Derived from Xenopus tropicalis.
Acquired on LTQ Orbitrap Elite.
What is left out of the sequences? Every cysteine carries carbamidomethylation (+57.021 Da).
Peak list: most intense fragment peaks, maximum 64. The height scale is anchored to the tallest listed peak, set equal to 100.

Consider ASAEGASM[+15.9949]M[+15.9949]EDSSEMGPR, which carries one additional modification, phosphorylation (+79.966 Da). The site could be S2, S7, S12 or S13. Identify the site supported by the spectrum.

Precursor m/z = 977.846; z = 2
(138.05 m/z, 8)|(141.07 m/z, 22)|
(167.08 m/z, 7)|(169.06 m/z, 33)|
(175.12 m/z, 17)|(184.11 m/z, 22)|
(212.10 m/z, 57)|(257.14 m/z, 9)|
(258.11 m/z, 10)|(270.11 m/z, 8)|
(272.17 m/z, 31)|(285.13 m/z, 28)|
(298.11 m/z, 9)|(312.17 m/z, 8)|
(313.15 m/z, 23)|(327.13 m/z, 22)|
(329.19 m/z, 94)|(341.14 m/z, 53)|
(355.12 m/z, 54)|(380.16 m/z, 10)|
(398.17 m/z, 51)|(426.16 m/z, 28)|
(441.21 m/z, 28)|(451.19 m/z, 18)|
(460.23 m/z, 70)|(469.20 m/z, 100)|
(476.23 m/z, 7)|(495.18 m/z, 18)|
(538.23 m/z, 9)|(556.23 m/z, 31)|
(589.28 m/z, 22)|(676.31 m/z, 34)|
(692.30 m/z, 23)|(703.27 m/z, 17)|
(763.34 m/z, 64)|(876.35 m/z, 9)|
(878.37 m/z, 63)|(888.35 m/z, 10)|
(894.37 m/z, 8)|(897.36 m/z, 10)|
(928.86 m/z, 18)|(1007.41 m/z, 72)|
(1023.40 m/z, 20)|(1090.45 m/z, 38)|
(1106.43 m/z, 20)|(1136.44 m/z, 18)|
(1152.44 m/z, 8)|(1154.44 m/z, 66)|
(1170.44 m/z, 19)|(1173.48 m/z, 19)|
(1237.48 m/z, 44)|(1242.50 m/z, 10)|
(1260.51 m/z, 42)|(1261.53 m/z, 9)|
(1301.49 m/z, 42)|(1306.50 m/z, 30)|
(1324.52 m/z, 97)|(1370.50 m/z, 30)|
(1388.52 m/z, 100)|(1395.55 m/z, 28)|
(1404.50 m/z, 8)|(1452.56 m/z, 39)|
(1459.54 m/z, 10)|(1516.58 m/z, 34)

Modification site S2, peptide AS[+79.9663]AEGASM[+15.9949]M[+15.9949]EDSSEMGPR. ion(s): y12 at 1388.52, y13 at 1459.54 and y14 at 1516.58 | fits: S2 | does not fit: S7. When tested against y9 at 1007.41, y10 at 1154.44 and y12 at 1388.52, the placement at S2 holds and the placement at S12 does not. The fragment evidence, y9 at 1007.41, y10 at 1154.44 and y12 at 1388.52, agrees with S2 but not with S13.

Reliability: confident
Peak labels: y1 (175.12); y2 (272.17); y3 (329.19); y4 (460.23); y5 (589.28); y6 (676.31); y7 (763.34); y8 (878.37); y9 (1007.41); y10 (1154.44); y11 (1301.49); y12 (1388.52); y13 (1459.54); y14 (1516.58); y3-NH3 (312.17); y10-CH4SO (1090.45); y10-H2O (1136.44); y11-CH4SO (1237.48); y12-CH4SO (1324.52); y12-H2O (1370.50); y13-CH4SO (1395.55); y14-CH4SO (1452.56); b2-H3PO4 (141.07); b3-H3PO4 (212.10); b4-H3PO4 (341.14); b5-H3PO4 (398.17); b6-H3PO4 (469.20); b7-H3PO4 (556.23); b8-H3PO4 (703.27); p-H3PO4^2 (928.86); int AEG (258.11)